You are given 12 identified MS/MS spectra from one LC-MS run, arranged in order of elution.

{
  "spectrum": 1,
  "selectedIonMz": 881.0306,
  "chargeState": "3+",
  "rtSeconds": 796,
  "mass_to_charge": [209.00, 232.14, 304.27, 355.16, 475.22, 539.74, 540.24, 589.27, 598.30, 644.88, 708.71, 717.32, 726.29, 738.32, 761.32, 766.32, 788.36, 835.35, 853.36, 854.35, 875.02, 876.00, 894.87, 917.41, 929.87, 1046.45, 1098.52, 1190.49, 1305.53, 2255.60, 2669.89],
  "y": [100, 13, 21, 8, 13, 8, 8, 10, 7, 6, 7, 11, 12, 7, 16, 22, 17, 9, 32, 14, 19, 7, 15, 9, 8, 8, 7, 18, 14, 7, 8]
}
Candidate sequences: {"GGGDRDAHSPQEEDGSEEANQGGEGR": 0.90}
PTMs: none | Precursor mass error: +1.2 ppm | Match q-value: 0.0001 | Organism: Toxoplasma gondii | Precursor neutral mass: 2640.070 Da | Residues whose order the peaks leave open: G1-H8, P10-Q11, G15-S16, N20-Q21, G22-E24, G25-R26
Assigned peaks: {"232.14": "y2", "355.16": "int(PQE)", "475.22": "y5", "539.74": "b11++", "540.24": "b11++ M+1", "717.32": "y7", "726.29": "b14++", "738.32": "a8", "766.32": "b8", "788.36": "y8", "835.35": "b9-H2O", "853.36": "b9", "875.02": "precursor-H2O+++", "894.87": "y17++", "917.41": "y9", "929.87": "y18-NH3++", "1046.45": "y10", "1190.49": "y12", "1305.53": "y13"}

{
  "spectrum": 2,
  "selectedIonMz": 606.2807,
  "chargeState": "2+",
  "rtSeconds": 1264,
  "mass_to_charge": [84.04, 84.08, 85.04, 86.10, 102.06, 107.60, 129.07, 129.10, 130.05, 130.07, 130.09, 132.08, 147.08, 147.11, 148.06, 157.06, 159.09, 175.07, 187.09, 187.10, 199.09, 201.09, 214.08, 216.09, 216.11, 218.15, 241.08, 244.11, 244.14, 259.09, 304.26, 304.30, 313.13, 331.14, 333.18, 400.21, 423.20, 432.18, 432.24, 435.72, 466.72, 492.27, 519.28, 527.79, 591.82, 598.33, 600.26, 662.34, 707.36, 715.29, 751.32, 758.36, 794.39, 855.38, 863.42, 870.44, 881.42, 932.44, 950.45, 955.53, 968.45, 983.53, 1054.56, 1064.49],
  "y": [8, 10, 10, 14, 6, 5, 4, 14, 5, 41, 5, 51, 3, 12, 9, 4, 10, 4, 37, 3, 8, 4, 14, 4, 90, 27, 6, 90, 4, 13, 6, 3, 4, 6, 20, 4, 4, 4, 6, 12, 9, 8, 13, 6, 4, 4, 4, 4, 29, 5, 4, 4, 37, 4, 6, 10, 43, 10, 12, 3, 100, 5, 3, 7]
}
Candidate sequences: {"GWSSSTSSVDAK": 0.99}
PTMs: none | Precursor mass error: +0.2 ppm | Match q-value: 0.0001 | Organism: Toxoplasma gondii | Precursor neutral mass: 1210.547 Da | Residues whose order the peaks leave open: G1-W2, T6-S7
Assigned peaks: {"84.08": "K-NH3 immonium", "129.10": "y1-H2O", "130.09": "y1-NH3", "147.08": "int(SS-CO)", "147.11": "y1", "157.06": "int(SS-H2O)", "159.09": "W immonium", "175.07": "int(SS)", "216.11": "a2", "218.15": "y2", "244.11": "b2", "313.13": "b3-H2O", "331.14": "b3", "333.18": "y3", "432.24": "y4", "519.28": "y5", "707.36": "y7", "794.39": "y8", "863.42": "y9-H2O", "881.42": "y9", "950.45": "y10-H2O", "968.45": "y10"}

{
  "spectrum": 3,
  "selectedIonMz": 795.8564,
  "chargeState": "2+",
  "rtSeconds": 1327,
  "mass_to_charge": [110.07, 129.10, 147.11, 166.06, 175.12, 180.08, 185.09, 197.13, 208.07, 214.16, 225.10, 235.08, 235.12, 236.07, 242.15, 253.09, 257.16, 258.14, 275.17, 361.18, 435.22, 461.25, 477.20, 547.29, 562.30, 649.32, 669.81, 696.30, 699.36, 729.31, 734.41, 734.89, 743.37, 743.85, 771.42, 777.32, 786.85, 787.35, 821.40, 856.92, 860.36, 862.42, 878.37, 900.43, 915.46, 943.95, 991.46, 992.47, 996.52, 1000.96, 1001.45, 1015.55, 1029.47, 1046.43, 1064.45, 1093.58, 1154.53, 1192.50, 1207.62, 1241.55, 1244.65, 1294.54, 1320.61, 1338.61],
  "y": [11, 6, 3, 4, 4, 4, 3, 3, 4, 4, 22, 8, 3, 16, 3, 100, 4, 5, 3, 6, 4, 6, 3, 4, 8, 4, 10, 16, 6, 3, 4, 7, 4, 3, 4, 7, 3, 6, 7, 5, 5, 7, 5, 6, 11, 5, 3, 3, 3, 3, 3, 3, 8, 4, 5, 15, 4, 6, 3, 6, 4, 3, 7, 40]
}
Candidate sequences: {"DHPSYEYHTWQK": 0.99}
PTMs: none | Precursor mass error: +5.2 ppm | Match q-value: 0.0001 | Organism: Toxoplasma gondii | Precursor neutral mass: 1589.698 Da | Residues whose order the peaks leave open: D1-H2
Assigned peaks: {"110.07": "H immonium", "129.10": "y1-H2O", "147.11": "y1", "185.09": "int(PS)", "225.10": "a2", "235.08": "b2-H2O", "235.12": "int(HP)", "253.09": "b2", "257.16": "y2-H2O", "258.14": "y2-NH3", "275.17": "y2", "461.25": "y3", "477.20": "int(PSYE)", "562.30": "y4", "669.81": "y10++", "699.36": "y5", "777.32": "int(PSYEYH)", "786.85": "precursor-H2O++", "862.42": "y6", "991.46": "y7", "1154.53": "y8", "1241.55": "y9", "1320.61": "y10-H2O", "1338.61": "y10"}

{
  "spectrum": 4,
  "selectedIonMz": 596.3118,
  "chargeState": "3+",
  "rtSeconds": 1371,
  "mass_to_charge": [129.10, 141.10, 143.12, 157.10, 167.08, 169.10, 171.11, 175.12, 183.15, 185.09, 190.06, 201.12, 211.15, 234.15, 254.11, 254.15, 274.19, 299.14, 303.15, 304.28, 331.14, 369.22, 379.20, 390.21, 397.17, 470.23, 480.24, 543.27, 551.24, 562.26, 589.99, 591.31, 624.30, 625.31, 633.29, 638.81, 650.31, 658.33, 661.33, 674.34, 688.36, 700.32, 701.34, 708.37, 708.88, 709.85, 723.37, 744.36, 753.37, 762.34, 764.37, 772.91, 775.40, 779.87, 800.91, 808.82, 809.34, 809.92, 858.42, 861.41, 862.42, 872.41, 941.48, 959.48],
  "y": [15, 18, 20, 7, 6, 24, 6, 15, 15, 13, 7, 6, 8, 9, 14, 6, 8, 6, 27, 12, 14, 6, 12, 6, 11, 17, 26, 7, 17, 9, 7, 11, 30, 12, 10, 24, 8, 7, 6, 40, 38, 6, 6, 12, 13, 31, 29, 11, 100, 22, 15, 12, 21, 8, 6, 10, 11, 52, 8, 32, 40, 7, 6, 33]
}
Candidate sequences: {"APLSAASGASVEATGEGRR": 0.90}
PTMs: none | Precursor mass error: +9.3 ppm | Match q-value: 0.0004 | Organism: Toxoplasma gondii | Precursor neutral mass: 1785.914 Da | Residues whose order the peaks leave open: A1-P2, S7-R18
Assigned peaks: {"141.10": "a2", "169.10": "b2", "175.12": "y1", "369.22": "b4", "638.81": "y13++", "658.33": "y6-NH3", "674.34": "y14++", "701.34": "y15-NH3++", "708.37": "b9-H2O", "709.85": "y15++", "744.36": "y16-H2O++", "753.37": "y16++", "800.91": "y17-H2O++", "809.92": "y17++"}

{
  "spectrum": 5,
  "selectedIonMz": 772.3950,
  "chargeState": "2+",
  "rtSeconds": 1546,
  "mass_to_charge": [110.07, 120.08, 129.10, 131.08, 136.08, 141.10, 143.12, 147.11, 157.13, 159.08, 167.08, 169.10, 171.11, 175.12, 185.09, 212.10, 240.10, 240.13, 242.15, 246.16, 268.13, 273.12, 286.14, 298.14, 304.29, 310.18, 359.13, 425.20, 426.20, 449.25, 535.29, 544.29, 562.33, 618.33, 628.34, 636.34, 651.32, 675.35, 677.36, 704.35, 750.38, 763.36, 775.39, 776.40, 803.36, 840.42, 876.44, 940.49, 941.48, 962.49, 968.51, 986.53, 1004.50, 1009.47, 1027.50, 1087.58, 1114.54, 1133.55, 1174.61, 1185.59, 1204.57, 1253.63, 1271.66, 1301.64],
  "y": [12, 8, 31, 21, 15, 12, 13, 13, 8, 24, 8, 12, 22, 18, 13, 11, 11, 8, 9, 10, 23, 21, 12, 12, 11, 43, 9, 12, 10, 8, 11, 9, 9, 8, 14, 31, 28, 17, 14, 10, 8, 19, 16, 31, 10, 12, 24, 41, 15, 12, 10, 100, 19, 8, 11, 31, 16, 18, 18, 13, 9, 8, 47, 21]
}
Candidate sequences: {"SANPSTPITHIDYK": 0.99}
PTMs: none | Precursor mass error: +4.9 ppm | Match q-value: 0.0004 | Organism: Toxoplasma gondii | Precursor neutral mass: 1542.775 Da | Residues whose order the peaks leave open: S1-A2, P7-I8, H10-I11
Assigned peaks: {"110.07": "H immonium", "129.10": "y1-H2O", "131.08": "a2", "136.08": "Y immonium", "147.11": "y1", "159.08": "b2", "167.08": "int(PS-H2O)", "185.09": "int(PS)", "212.10": "int(NP)", "268.13": "int(PST-H2O)", "273.12": "b3", "286.14": "int(PST)", "310.18": "y2", "425.20": "y3", "449.25": "int(PITH)", "535.29": "y9-H2O++", "544.29": "y9++", "562.33": "int(PITHI)", "636.34": "y11++", "675.35": "y5", "677.36": "int(PITHID)", "750.38": "b8-H2O", "776.40": "y6", "986.53": "y8", "1087.58": "y9", "1174.61": "y10", "1271.66": "y11"}

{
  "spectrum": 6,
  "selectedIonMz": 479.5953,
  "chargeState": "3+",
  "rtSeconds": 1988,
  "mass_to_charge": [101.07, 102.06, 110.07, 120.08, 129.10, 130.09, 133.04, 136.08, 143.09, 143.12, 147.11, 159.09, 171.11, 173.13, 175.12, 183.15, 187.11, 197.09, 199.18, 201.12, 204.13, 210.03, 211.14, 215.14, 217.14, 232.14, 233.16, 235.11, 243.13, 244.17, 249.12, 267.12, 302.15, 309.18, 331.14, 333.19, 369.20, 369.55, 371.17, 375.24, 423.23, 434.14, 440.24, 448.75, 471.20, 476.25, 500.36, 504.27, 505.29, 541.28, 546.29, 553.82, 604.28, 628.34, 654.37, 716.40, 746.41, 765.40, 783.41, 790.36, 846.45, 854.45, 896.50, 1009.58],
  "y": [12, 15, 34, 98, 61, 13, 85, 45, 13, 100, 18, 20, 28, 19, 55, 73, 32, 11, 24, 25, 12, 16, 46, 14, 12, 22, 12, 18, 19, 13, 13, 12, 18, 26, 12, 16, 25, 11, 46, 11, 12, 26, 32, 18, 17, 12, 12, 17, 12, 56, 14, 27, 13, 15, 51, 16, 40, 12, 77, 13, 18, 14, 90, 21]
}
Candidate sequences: {"AVC(+57.02)PIIELTAHGR": 0.99}
PTMs: carbamidomethylation on C3 | Precursor mass error: +2.4 ppm | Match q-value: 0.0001 | Organism: Toxoplasma gondii | Precursor neutral mass: 1435.764 Da | Residues whose order the peaks leave open: A1-V2
Assigned peaks: {"102.06": "E immonium", "110.07": "H immonium", "133.04": "C(cam) immonium", "143.12": "a2", "171.11": "b2", "175.12": "y1", "232.14": "y2", "331.14": "b3", "369.20": "y3", "369.55": "y10+++", "371.17": "int(C(+57.02)PI)", "440.24": "y4", "448.75": "y8++", "505.29": "y9++", "541.28": "b5", "553.82": "y10++", "654.37": "b6", "765.40": "b7-H2O", "783.41": "b7", "896.50": "b8", "1009.58": "y9"}

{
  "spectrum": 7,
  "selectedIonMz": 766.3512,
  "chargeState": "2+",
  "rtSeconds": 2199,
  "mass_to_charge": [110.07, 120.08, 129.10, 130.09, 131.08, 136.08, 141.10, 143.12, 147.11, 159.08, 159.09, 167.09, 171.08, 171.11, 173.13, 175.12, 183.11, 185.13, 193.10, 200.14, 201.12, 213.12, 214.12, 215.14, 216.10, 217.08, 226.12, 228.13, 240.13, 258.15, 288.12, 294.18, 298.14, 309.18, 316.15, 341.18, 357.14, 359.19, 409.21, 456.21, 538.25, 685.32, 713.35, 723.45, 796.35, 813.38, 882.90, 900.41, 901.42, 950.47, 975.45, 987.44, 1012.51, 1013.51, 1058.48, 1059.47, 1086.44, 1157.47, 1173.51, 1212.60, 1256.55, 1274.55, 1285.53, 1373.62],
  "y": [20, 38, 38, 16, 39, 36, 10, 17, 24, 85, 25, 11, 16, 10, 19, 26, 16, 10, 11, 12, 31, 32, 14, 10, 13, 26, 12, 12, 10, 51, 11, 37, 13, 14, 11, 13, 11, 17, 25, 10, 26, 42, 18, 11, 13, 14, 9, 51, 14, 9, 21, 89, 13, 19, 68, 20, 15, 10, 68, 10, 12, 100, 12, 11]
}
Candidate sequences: {"SAVTDASSQFEDFK": 0.99}
PTMs: none | Precursor mass error: +2.6 ppm | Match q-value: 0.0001 | Organism: Toxoplasma gondii | Precursor neutral mass: 1530.688 Da | Residues whose order the peaks leave open: S1-A2
Assigned peaks: {"120.08": "F immonium", "129.10": "y1-H2O", "130.09": "y1-NH3", "131.08": "a2", "143.12": "int(AV-CO)", "147.11": "y1", "159.08": "b2", "171.11": "int(AV)", "173.13": "int(VT-CO)", "183.11": "int(VT-H2O)", "201.12": "int(VT)", "216.10": "int(SQ)", "217.08": "int(TD)", "240.13": "b3-H2O", "258.15": "b3", "288.12": "int(TDA)", "294.18": "y2", "298.14": "int(VTD-H2O)", "316.15": "int(VTD)", "341.18": "b4-H2O", "359.19": "b4", "409.21": "y3", "456.21": "b5-H2O", "538.25": "y4", "685.32": "y5", "796.35": "y6-NH3", "813.38": "y6", "900.41": "y7", "987.44": "y8", "1058.48": "y9", "1173.51": "y10", "1256.55": "y11-H2O", "1274.55": "y11", "1373.62": "y12"}

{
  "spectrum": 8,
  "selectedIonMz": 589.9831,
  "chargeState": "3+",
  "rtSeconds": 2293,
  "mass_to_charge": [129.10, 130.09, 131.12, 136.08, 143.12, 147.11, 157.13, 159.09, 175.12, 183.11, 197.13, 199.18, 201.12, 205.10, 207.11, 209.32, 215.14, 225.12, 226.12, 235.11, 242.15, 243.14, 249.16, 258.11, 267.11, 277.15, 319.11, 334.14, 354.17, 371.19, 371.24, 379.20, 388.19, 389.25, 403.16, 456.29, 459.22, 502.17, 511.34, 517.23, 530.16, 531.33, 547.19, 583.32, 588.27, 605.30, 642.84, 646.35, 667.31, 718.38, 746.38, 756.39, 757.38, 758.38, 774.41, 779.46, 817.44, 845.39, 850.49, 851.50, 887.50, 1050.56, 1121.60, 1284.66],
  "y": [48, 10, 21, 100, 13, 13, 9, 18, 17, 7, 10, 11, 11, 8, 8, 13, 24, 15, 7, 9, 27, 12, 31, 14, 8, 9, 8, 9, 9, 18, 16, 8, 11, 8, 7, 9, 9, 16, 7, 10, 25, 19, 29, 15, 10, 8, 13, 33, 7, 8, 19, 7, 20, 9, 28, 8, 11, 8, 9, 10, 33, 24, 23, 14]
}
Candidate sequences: {"IQEIYAYLQDAANKK": 0.99}
PTMs: none | Precursor mass error: +4.1 ppm | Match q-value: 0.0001 | Organism: Toxoplasma gondii | Precursor neutral mass: 1766.927 Da | Residues whose order the peaks leave open: I1-Q2, N13-K14
Assigned peaks: {"129.10": "y1-H2O", "130.09": "y1-NH3", "136.08": "Y immonium", "147.11": "y1", "207.11": "int(YA-CO)", "215.14": "int(EI-CO)", "225.12": "b2-NH3", "235.11": "int(YA)", "242.15": "b2", "243.14": "int(EI)", "249.16": "int(IY-CO)", "258.11": "int(QE)", "277.15": "int(IY)", "354.17": "b3-NH3", "371.19": "b3", "371.24": "y3-H2O", "379.20": "y7-NH3++", "389.25": "y3", "531.33": "y5", "642.84": "y11++", "646.35": "y6", "718.38": "b6", "756.39": "y7-H2O", "757.38": "y7-NH3", "774.41": "y7", "887.50": "y8", "1050.56": "y9", "1121.60": "y10", "1284.66": "y11"}

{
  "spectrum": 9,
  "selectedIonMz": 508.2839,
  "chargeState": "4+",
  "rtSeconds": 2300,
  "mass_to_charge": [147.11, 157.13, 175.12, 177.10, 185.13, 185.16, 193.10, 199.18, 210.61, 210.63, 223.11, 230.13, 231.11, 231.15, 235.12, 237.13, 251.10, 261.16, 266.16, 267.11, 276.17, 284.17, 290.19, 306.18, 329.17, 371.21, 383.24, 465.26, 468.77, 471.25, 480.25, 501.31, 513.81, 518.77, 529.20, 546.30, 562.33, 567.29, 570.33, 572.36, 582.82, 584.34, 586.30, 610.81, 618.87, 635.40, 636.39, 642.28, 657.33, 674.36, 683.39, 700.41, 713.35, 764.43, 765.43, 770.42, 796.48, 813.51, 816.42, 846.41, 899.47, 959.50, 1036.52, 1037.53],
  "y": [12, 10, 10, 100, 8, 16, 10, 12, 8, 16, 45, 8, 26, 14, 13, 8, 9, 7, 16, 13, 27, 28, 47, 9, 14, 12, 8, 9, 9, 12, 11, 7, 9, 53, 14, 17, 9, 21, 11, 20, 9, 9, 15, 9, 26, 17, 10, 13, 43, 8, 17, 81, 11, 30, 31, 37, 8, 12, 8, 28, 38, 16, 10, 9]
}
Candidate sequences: {"QFLLNDKLVLGDQYVHK": 0.90}
PTMs: none | Precursor mass error: +3.4 ppm | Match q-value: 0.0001 | Organism: Toxoplasma gondii | Precursor neutral mass: 2029.106 Da | Residues whose order the peaks leave open: Q1-V9, G11-D12
Assigned peaks: {"147.11": "y1", "266.16": "y2-H2O", "284.17": "y2", "329.17": "y5-NH3++", "371.21": "b3-H2O", "383.24": "y3", "480.25": "y8++", "546.30": "y4", "584.34": "b10-NH3++", "657.33": "y5-NH3", "674.36": "y5", "846.41": "y7", "959.50": "y8"}

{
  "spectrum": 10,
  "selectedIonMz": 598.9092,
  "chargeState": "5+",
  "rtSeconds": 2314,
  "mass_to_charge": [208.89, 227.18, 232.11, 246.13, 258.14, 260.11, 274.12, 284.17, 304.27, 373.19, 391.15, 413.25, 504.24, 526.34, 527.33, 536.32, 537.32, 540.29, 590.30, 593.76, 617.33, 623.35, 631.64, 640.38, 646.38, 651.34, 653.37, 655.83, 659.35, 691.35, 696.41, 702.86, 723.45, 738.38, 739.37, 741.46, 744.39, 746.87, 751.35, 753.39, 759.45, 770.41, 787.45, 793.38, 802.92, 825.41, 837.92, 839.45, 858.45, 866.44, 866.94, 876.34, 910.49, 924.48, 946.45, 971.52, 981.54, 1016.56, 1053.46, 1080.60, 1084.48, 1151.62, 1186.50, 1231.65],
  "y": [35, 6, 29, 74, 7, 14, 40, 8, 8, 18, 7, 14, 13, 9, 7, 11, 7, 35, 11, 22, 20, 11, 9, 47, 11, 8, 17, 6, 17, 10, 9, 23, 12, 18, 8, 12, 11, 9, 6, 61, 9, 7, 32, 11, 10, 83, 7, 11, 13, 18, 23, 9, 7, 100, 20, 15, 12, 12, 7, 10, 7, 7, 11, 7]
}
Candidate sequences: {"TKSPLLTVC(+57.02)VC(+57.02)GGGNSAHAVAAWLGQAHK": 0.90}
PTMs: carbamidomethylation on C9 and carbamidomethylation on C11 | Precursor mass error: +2.7 ppm | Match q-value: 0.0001 | Organism: Toxoplasma gondii | Precursor neutral mass: 2989.510 Da | Residues whose order the peaks leave open: T1-L5, L6-T7, V8-V10, G13-H18, G25-A27, H28-K29
Assigned peaks: {"284.17": "y2", "527.33": "b5", "540.29": "y5", "653.37": "y6", "723.45": "b7-H2O", "741.46": "b7", "837.92": "y17++", "839.45": "y7", "866.44": "y18++", "866.94": "y18++ M+1", "910.49": "y8", "946.45": "y19++", "981.54": "y9", "1080.60": "y10", "1151.62": "y11"}

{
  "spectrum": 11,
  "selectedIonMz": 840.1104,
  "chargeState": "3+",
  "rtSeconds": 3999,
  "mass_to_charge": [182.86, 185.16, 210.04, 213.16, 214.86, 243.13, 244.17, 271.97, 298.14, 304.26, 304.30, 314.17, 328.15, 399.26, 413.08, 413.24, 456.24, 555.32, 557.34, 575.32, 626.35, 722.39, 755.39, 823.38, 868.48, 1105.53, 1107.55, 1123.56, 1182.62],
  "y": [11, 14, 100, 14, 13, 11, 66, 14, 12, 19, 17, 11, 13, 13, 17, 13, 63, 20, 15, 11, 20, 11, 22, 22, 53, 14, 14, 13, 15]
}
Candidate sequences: {"VLSQFFGDASALVDTVIEAVPDPK": 0.90}
PTMs: none | Precursor mass error: +3.6 ppm | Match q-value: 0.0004 | Organism: Toxoplasma gondii | Precursor neutral mass: 2517.309 Da | Residues whose order the peaks leave open: V1-L2, S3-F5, G7-A11, L12-V16, P21-D22, P23-K24
Assigned peaks: {"185.16": "a2", "213.16": "b2", "243.13": "int(IE)", "244.17": "y2", "413.24": "int(VIEA)", "456.24": "y4", "555.32": "y5", "575.32": "b5", "626.35": "y6", "722.39": "b6", "755.39": "y7", "868.48": "y8", "1105.53": "b11-H2O", "1123.56": "b11"}

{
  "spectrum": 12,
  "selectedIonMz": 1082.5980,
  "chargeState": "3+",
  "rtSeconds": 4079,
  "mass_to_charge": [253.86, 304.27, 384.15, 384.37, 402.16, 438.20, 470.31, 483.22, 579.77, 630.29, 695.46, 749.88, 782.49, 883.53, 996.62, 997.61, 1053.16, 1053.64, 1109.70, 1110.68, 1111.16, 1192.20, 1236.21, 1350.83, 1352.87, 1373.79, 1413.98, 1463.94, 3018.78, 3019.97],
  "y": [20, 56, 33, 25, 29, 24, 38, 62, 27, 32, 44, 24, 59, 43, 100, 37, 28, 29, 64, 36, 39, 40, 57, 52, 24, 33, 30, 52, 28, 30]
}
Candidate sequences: {"GDAGTVFQSYDLSGALTVLQILLTSPKPVVR": 0.90}
PTMs: none | Precursor mass error: +0.4 ppm | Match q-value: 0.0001 | Organism: Toxoplasma gondii | Precursor neutral mass: 3244.772 Da | Residues whose order the peaks leave open: G1-T5, V6-S9, L12-V18, Q20-I21, P26-K27, P28-R31
Assigned peaks: {"384.15": "b5-H2O", "402.16": "b5", "470.31": "y4", "483.22": "b6-H2O", "630.29": "b7-H2O", "695.46": "y6", "782.49": "y7", "883.53": "y8", "996.62": "y9", "1053.16": "y20++", "1109.70": "y10", "1110.68": "y21++", "1192.20": "y22++", "1350.83": "y12", "1463.94": "y13"}

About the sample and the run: Sample source (organism): Toxoplasma gondii GT1. Sample conditions: material: tachyzoites. The protein sample was treated with trypsin for digestion. Instrument used: Q Exactive.